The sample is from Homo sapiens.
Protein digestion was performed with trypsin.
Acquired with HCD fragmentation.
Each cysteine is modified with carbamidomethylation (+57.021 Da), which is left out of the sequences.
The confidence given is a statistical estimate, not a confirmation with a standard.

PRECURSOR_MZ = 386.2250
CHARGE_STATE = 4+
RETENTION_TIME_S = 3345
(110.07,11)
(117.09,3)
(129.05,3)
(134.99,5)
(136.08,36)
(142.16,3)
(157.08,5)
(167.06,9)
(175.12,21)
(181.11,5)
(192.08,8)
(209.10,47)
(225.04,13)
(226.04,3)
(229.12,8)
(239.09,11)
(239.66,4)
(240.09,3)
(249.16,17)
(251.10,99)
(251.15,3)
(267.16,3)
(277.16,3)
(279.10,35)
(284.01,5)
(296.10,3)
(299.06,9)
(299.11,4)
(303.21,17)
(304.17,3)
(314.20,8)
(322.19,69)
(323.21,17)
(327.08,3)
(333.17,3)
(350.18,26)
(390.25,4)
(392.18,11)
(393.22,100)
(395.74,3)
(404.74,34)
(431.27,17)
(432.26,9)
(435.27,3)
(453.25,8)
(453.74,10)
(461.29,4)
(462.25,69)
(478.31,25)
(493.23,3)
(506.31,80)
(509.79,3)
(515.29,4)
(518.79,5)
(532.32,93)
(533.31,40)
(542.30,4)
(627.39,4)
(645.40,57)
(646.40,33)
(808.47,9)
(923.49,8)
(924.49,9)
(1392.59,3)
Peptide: AHLALIDYLTQKR - almost certain
Modifications: none; Calculated mass: 1540.8726 Da; Precursor error: -1.1 ppm; Matched intensity: 78%; Backbone bonds with an ion: 11 of 12; Protein match: Vam6/Vps39-like protein (VPS39, Q96JC1); Protein positions: 412-424; Order taken from the database: A1-H2
Identified fragments: {"y1": 175.12, "y2": 303.21, "y3": 431.27, "y4": 532.32, "y5": 645.40, "y5(2+)": 323.21, "y6": 808.47, "y6(2+)": 404.74, "y7": 923.49, "y7(2+)": 462.25, "y8(2+)": 518.79, "b2": 209.10, "b3": 322.19, "b4": 393.22, "b5": 506.31, "y4-17": 515.29, "y5-18": 627.39, "y5-18(2+)": 314.20, "y6-18(2+)": 395.74, "y7-18(2+)": 453.25, "y8-18(2+)": 509.79, "b3-18": 304.17, "a2": 181.11, "a5": 478.31, "internal ID": 229.12, "internal DY-28": 251.10, "internal DY": 279.10, "internal IDY": 392.18, "internal HLAL": 435.27, "internal DYLT": 493.23, "Imm-H": 110.07, "Imm-Y": 136.08, "y7 iso1": 924.49}